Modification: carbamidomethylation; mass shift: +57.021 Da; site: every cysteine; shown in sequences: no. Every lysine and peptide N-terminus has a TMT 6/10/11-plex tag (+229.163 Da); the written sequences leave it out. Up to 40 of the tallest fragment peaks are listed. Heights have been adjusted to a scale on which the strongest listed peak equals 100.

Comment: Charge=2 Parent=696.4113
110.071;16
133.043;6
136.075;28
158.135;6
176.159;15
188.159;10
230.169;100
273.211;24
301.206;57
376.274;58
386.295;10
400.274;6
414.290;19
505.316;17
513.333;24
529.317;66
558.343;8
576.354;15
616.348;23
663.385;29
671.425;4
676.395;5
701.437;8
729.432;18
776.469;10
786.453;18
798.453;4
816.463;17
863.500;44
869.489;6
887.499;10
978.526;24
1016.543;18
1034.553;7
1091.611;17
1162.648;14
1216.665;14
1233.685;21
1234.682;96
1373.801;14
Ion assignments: 376.27 y1, 505.32 y2, 576.35 y3, 663.39 y4, 776.47 y5, 863.50 y6, 978.53 y7, 1091.61 y8, 301.21 b1, 414.29 b2, 529.32 b3, 616.35 b4, 729.43 b5, 816.46 b6, 887.50 b7, 1016.54 b8, 558.34 y3-H2O, 798.45 b6-H2O, 869.49 b7-H2O, 273.21 a1, 386.30 a2, 701.44 a5, 230.17 tag ion
Assignment: AIDSLSAEK
Match confidence: very high
Modified residues: only the fixed ones | Elemental formula: C55[13C]8H108N12[15N]2O20 | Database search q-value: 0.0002 | Order not shown by the fragments: none

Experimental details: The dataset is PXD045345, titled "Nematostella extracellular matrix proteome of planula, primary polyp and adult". The sample was taken from Nematostella vectensis. Mesoglea decellularized with N-lauryl-sarcosinate and water washes; proteins solubilized in 1 M DTT at 90 °C, TCA precipitated, SP3 trypsin digestion, TMT10plex labelling pooled as TMT9plex, offline high pH RP fractionation, LC-MS/MS on Q Exactive. The sample: material: decellularized mesoglea (extracellular matrix). Digestion was done with trypsin. The instrument in this experiment was Q Exactive.